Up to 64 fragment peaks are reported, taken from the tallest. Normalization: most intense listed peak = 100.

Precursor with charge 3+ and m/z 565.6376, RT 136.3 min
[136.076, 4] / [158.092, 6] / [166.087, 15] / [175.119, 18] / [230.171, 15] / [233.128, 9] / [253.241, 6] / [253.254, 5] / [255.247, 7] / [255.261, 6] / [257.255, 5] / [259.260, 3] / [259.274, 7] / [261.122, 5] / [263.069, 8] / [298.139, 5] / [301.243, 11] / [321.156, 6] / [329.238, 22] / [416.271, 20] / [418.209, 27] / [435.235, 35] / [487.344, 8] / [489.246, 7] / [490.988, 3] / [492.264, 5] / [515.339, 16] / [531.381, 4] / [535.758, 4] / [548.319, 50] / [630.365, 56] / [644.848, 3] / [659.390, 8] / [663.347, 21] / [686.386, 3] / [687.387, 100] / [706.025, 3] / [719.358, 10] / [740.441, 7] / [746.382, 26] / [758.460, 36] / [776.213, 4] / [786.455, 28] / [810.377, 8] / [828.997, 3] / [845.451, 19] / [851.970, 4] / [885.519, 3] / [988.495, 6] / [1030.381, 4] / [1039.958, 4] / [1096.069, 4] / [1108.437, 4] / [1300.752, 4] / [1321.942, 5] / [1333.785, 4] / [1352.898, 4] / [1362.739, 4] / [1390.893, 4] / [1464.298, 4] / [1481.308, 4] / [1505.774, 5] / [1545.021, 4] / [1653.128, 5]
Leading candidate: [+229.1629]-VSVDGVVM[+15.9949]DLPYR
Estimated confidence: firm, 99%
Modifications: a TMT 6/10/11-plex tag on the N-terminus and oxidation on M8
Formula: C72[13C]4H124N17[15N]O23S
Calculated monoisotopic mass: 1693.8912 Da
Mass error: -0.1 ppm
Intensity explained: 75%
Bond coverage: 11 of 12
Order not shown by the fragments: P11-Y12
Fragment annotation: b5 = 687.387, b4 = 630.365, y4 = 548.319, a6 = 758.460, y3 = 435.235, b6 = 786.455, y3-17 = 418.209, y6-64 = 746.382, b1 = 329.238, y5 = 663.347, b2 = 416.271, y7-64 = 845.451, y1 = 175.119, b3 = 515.339, whole tag = 230.171, a1 = 301.243, PY-28 internal = 233.128, M[+15.9949]D internal = 263.069, a3 = 487.344, a5 = 659.390, y6 = 810.377, y2-17 = 321.156, y1-17 = 158.092, PY internal = 261.122, Y immonium = 136.076, b7 = 885.519

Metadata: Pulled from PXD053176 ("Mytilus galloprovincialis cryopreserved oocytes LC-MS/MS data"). Sample from Mytilus galloprovincialis. Recorded for this sample: material: oocytes; multiplexed conditions: seawater control, DMSO 1.5 M, ethylene glycol 1.5 M, each cryoprotectant with flash freezing or monitored slow freezing; fraction: 4. Enzymatic digestion was performed using trypsin. The data come from LTQ Orbitrap Elite.